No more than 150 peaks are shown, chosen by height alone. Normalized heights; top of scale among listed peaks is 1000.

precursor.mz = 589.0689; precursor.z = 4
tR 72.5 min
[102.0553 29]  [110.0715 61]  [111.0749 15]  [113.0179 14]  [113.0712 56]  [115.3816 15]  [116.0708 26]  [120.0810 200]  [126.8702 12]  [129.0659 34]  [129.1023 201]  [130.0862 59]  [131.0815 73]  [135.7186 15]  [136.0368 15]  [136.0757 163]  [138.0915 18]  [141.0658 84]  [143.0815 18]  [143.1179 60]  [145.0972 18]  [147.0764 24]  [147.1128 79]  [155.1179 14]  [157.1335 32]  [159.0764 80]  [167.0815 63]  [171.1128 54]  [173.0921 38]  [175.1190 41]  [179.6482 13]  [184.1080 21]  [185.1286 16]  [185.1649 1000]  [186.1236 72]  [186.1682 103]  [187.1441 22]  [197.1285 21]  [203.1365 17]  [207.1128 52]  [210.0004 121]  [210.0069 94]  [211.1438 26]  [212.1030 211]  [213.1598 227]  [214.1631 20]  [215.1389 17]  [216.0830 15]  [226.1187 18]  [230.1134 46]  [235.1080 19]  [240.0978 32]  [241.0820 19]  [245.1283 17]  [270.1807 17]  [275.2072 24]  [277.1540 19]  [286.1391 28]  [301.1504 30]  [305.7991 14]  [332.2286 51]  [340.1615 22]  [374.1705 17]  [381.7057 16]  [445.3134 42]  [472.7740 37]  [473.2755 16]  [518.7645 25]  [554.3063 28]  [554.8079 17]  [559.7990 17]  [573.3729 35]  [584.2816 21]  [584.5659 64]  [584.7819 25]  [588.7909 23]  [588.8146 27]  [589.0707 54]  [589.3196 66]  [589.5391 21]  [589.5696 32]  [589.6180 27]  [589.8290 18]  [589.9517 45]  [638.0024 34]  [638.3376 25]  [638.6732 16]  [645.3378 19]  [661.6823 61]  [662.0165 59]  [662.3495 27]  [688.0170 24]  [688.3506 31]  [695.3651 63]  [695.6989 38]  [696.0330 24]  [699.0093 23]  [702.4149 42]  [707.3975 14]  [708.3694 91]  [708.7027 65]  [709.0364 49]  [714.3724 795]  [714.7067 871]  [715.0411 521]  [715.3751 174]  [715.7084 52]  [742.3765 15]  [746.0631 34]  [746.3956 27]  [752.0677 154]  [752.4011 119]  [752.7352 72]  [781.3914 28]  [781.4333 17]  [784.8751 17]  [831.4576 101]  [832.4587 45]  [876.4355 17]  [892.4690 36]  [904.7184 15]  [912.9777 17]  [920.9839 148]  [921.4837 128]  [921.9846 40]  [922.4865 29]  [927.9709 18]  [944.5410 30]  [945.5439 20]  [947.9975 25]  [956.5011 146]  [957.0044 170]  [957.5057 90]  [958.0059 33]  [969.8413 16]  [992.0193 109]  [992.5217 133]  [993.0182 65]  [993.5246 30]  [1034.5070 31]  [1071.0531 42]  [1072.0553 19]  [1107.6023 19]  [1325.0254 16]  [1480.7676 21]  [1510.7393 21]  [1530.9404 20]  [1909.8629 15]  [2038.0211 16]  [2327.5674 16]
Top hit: VIGTAAGFRPFEYLEEQIGKK [99%]
Modifications: none
Precursor mass error: -0.5 ppm
Share of listed intensity explained: 80%
Cleavages seen: 17 of 20
From protein: Putative phosphatase YhcW (yhcW, P54607)
Location: 43-63
Species: Bacillus subtilis
Precursor neutral mass: 2352.246 Da
Explained peaks:
m/z 102.06: Imm-E
m/z 120.08: Imm-F
m/z 129.07: internal AG
m/z 129.10: y1-H2O
m/z 130.09: y1-NH3
m/z 131.08: internal GT-CO
m/z 136.08: Imm-Y
m/z 141.07: internal GT-H2O
m/z 143.08: internal AA
m/z 143.12: internal IG-CO
m/z 145.10: internal TA-CO
m/z 147.11: y1
m/z 159.08: internal GT
m/z 171.11: internal IG
m/z 173.09: internal TA
m/z 185.16: a2
m/z 186.12: internal GK
m/z 186.17: a2 iso1
m/z 212.10: internal GTA-H2O
m/z 213.16: b2
m/z 214.16: b2 iso1
m/z 230.11: internal GTA
m/z 245.13: internal PF
m/z 270.18: b3
m/z 275.21: y2
m/z 277.15: internal YL
m/z 301.15: internal GTAA
m/z 332.23: y3
m/z 374.17: internal PFE
m/z 445.31: y4
m/z 472.77: y8++
m/z 473.28: y8++ iso1
m/z 554.31: y9++
m/z 554.81: y9++ iso1
m/z 573.37: y5
m/z 584.57: prec-H2O++++
m/z 589.07: prec++++
m/z 589.32: prec++++ iso1
m/z 589.57: prec++++ iso2
m/z 638.00: y16+++
m/z 638.34: y16+++ iso1
m/z 638.67: y16+++ iso2
m/z 661.68: y17+++
m/z 662.02: y17+++ iso1
m/z 662.35: y17+++ iso2
m/z 695.37: y18+++
m/z 695.70: y18+++ iso1
m/z 696.03: y18+++ iso2
m/z 702.41: y6
m/z 714.37: y19+++
m/z 714.71: y19+++ iso1
m/z 715.04: y19+++ iso2
m/z 715.38: y19+++ iso3
m/z 752.07: y20+++
m/z 752.40: y20+++ iso1
m/z 752.74: y20+++ iso2
m/z 831.46: y7
m/z 832.46: y7 iso1
m/z 892.47: y14++
m/z 920.98: y15++
m/z 921.48: y15++ iso1
m/z 921.98: y15++ iso2
m/z 922.49: y15++ iso3
m/z 944.54: y8
m/z 945.54: y8 iso1
m/z 956.50: y16++
m/z 957.00: y16++ iso1
m/z 957.51: y16++ iso2
m/z 958.01: y16++ iso3
m/z 992.02: y17++
m/z 992.52: y17++ iso1
m/z 993.02: y17++ iso2
m/z 993.52: y17++ iso3
m/z 1071.05: y19++
m/z 1107.60: y9
m/z 1480.77: y12

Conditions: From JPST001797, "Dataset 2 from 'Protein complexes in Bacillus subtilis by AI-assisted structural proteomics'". Source organism: Bacillus subtilis subsp. subtilis str. 168. The sample: strain: 168; material: cell debris (insoluble fraction); treatment: in-cell crosslinking with DSSO; fraction: SCX 10. enzyme=trypsin. Instrument = Q Exactive HF.